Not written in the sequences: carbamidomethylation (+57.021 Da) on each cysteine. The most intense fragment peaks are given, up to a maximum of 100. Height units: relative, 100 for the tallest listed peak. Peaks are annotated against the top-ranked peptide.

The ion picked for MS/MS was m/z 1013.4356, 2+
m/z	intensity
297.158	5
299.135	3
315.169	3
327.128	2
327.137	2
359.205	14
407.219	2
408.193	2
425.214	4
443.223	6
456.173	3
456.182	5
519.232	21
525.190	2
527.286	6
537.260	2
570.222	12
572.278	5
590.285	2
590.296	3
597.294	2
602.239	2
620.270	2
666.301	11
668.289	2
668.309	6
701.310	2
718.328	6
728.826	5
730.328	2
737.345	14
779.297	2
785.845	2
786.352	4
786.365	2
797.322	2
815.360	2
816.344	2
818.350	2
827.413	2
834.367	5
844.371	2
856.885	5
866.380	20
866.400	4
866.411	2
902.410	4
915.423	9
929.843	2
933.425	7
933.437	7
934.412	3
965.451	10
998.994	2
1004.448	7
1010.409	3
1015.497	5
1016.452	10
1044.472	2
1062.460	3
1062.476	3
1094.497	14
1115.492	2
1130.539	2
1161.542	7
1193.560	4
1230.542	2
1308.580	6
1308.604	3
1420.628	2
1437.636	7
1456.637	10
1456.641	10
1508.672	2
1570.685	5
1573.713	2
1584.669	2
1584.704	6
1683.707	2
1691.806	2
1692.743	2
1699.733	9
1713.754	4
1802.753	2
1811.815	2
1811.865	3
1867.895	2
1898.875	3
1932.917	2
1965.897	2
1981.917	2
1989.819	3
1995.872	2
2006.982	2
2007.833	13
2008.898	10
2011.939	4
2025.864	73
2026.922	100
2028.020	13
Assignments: y4 (537.260), y5 +M (668.309), y7 +SF (902.410), y8 +N (1016.452), y10 +DV (1230.542), y12 +PE (1456.641), y12^2 (728.826), y13 +N (1570.685), y13^2 (785.845), y14 +E (1699.733), b2 +YY (327.137), b3 +E (456.173), b4 +N (570.222), b8 (1010.409), b6-NH3 (779.297), a2 (299.135), prec (2025.864)
Interpretation: YYENPEDVNSFMENFK (probable)
Theoretical neutral mass: 2024.8462 Da; Mass error: +5.2 ppm; Cleavages seen: 8 of 15; Order not shown by the fragments: P5-E6, D7-V8, S10-F11, E13-K16
Probably co-isolated: GASVQFEDVEVEAFCPSR, charge 2, m/z 1013.96; its peaks: b4 (315.169), y3 (359.205), b5 (443.223), y4 (519.232), b6 (590.296), y5 (666.301), y6 (737.345), b8 (834.367), y7 (866.380), b9 (933.437), y8 (965.451), b10 (1062.476), y9 (1094.497), b11 (1161.542), y10 (1193.560), y12 (1437.636), y13 (1584.704)

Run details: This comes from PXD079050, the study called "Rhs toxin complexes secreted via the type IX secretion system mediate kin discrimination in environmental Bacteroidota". This sample is of Chryseobacterium nematophagum origin. Conditions of this sample: material: culture supernatant (secreted proteins); time: overnight culture; extract: TCA precipitation. Protein cleavage by trypsin. Instrument | timsTOF HT.